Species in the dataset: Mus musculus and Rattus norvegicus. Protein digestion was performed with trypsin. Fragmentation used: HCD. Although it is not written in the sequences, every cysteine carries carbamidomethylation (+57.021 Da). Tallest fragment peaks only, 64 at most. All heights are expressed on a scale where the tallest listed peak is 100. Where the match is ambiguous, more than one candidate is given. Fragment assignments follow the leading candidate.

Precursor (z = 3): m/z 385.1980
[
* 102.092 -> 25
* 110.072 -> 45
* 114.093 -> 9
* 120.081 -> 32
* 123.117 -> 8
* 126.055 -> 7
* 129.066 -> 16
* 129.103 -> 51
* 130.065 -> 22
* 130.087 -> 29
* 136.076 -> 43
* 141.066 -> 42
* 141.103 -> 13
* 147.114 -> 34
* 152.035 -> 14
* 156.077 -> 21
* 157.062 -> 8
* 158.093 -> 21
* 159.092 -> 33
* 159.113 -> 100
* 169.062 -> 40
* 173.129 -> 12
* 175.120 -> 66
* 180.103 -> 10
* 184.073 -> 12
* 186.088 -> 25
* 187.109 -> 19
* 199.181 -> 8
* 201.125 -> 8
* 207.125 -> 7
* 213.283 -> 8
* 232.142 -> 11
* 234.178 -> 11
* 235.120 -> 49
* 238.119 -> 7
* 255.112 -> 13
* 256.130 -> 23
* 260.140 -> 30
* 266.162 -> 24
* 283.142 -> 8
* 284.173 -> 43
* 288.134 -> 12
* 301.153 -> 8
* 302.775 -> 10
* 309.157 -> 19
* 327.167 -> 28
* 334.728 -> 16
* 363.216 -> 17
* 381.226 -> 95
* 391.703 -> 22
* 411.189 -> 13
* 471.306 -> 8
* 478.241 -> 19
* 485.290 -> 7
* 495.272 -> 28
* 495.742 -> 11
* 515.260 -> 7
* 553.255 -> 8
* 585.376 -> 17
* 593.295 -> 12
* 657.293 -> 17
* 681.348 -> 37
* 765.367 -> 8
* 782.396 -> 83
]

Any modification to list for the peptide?
No, there is none to report.

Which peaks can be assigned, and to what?
y3 (381.226), y6 (782.396), y1-H2O (129.103), imm H (110.072), y2 (284.173), b2-NH3 (169.062), y5 (681.348), y1 (147.114), imm W (159.092), y1-NH3 (130.087), y4 (495.272), b2 (186.088), y2-H2O (266.162), y6++ (391.703), a2 (158.093), y4-NH3 (478.241), y3-H2O (363.216), b3-H2O (255.112), internal NSV-H2O (283.142), internal NSV (301.153), y6-NH3 (765.367)

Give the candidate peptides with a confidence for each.
1. ANSVTWNPHK - 99%

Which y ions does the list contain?
y1, y2, y3, y4, y5 and y6.